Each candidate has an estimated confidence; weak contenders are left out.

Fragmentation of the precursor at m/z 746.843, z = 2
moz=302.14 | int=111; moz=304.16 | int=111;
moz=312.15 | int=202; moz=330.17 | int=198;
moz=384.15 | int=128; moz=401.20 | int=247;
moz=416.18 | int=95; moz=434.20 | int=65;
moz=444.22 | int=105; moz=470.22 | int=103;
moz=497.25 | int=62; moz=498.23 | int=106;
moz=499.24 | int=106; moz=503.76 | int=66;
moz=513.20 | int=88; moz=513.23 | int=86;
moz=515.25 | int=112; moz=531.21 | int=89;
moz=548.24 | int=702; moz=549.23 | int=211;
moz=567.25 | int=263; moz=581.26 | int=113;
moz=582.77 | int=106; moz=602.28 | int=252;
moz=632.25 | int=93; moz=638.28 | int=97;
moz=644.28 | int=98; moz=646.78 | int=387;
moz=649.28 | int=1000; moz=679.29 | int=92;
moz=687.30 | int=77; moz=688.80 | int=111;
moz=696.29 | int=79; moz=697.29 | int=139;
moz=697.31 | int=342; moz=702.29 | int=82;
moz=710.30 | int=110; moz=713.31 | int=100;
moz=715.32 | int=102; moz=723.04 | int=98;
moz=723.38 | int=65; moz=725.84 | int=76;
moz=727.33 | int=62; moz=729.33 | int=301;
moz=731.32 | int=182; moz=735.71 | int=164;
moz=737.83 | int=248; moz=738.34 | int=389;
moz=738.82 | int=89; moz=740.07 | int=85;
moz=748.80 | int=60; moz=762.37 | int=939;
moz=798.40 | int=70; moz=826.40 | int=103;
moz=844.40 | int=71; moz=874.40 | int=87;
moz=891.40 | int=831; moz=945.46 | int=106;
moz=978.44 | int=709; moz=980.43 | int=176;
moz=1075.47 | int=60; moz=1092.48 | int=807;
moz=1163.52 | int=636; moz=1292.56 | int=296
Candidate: VTEANSELTN[Deamidated]EER (confidence 70%)
Peak identities: 304.16 y2 +ER, 548.24 y4 +N[Deamidated]E, 649.28 y5 +T, 762.37 y6 +L, 891.40 y7 +E, 978.44 y8 +S, 1092.48 y9 +N, 1163.52 y10 +A, 1292.56 y11 +E, 646.78 y11²⁺, 697.31 y12²⁺ +T, 330.17 b3 +VTE, 401.20 b4 +A, 515.25 b5 +N, 602.28 b6 +S, 731.32 b7 +E, 844.40 b8 +L, 945.46 b9 +T, 416.18 y3-NH3, 531.21 y4-NH3, 632.25 y5-NH3, 1075.47 y9-NH3, 638.28 y11-NH3²⁺, 688.80 y12-NH3²⁺, 312.15 b3-H2O, 498.23 b5-NH3, 713.31 b7-H2O, 826.40 b8-H2O, 737.83 precursor-H2O²⁺, 738.34 precursor-NH3²⁺, 302.14 int. TEA

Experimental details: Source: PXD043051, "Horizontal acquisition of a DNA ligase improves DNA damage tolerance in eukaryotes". The origin of the sample is Adineta vaga. Conditions of this sample: material: whole animal soluble protein extract. Peptides were generated by digestion with trypsin. Spectra from timsTOF Pro.